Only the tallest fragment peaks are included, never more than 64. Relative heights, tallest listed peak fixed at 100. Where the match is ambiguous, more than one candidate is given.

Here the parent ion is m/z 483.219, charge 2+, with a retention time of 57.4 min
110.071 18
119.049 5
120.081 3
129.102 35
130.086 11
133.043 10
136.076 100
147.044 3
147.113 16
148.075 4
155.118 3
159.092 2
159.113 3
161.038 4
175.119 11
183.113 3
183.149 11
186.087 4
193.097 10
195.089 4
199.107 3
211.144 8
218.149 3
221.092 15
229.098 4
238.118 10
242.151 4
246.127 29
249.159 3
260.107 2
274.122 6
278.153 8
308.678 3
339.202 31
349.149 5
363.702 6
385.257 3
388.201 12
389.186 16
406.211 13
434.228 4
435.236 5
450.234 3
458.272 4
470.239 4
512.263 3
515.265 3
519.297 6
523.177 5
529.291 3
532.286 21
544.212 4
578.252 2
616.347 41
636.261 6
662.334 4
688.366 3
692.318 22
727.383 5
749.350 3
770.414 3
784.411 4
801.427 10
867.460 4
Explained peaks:
| m/z | ion |
|---|---|
| 175.119 | y1 |
| 435.236 | y3 |
| 532.286 | y4 |
| 692.318 | y5 |
| 274.122 | b2 |
| 515.265 | y4-17 |
| 133.043 | a1 |
| 246.127 | a2 |
| 136.076 | Y immonium |
Best candidate: C[+57.0215]IC[+57.0215]PPYR - fairly high
Modifications: carbamidomethylation on C1 and carbamidomethylation on C3
Calculated monoisotopic mass: 964.4259 Da
Explained intensity: 34%
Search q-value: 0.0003
Protein match: Proton-transporting V-type ATPase complex assembly regulator TMEM9 (Tmem9, Q9CR23)
Residues: 31-37
Organism: Mus musculus
Observed mass: 964.423 Da

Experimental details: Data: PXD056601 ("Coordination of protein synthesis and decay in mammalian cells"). Species sampled: Mus musculus. The study asks how changes in global protein synthesis rates alter protein degradation and dilution rates in mammalian cells. It combines live-cell imaging and modelling with label-free proteomics of mouse fibroblasts (NIH/3T3) and mouse embryonic stem cells (CGR8) treated with cycloheximide or DMSO vehicle. The protease here was trypsin. Note that the data were acquired on Orbitrap Exploris 480 with HCD fragmentation.